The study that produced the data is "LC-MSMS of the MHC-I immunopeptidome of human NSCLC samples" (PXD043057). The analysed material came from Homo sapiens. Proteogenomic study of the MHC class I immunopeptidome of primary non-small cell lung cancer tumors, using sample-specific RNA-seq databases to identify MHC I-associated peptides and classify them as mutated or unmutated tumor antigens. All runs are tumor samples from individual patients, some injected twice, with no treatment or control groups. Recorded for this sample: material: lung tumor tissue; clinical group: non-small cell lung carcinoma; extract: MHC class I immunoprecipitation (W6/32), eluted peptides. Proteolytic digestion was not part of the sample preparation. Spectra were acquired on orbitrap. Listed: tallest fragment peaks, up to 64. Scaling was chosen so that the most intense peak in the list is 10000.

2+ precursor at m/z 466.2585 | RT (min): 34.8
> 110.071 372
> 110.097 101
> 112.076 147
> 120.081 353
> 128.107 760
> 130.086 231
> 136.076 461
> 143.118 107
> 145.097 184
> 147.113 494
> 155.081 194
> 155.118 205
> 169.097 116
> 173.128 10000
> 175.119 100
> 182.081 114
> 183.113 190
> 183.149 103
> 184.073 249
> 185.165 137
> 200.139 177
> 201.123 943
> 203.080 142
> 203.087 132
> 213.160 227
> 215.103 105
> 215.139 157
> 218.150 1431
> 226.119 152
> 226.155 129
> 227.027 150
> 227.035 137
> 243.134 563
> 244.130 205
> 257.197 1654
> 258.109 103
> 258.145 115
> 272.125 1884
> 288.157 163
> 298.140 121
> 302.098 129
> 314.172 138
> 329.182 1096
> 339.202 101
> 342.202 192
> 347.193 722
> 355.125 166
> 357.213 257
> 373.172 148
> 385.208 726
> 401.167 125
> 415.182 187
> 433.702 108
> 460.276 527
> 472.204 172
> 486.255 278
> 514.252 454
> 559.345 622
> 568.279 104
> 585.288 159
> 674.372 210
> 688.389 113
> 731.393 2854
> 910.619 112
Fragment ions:
* 130.086 = y1-NH3
* 147.113 = y1
* 173.128 = a2
* 183.113 = b2-H2O
* 185.165 = int. VL-CO
* 200.139 = y2-H2O
* 201.123 = b2
* 213.160 = int. VL
* 215.103 = int. DV
* 215.139 = int. LE-CO
* 218.150 = y2
* 243.134 = int. LE
* 258.145 = b3
* 272.125 = int. VGD
* 314.172 = int. LEA
* 329.182 = y3-H2O
* 342.202 = int. VLE
* 347.193 = y3
* 373.172 = b4
* 385.208 = int. GDVL
* 460.276 = y4
* 559.345 = y5
* 674.372 = y6
* 731.393 = y7
Leading candidate: TVGDVLEAK
Assignment confidence: near certain
Chemical formula: C40H70N10O15 | Monoisotopic mass: 930.5022 Da | Precursor error: +0.3 ppm | Matched intensity: 72% | Bonds covered: 7 of 8 | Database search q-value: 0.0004 | From protein: Inosine-5'-monophosphate dehydrogenase 1 (IMPDH1, P20839) | Position in protein: 126-134 | Taxon: Homo sapiens | Precursor neutral mass: 930.502 Da | Order not fixed by the main ion series: T1-V2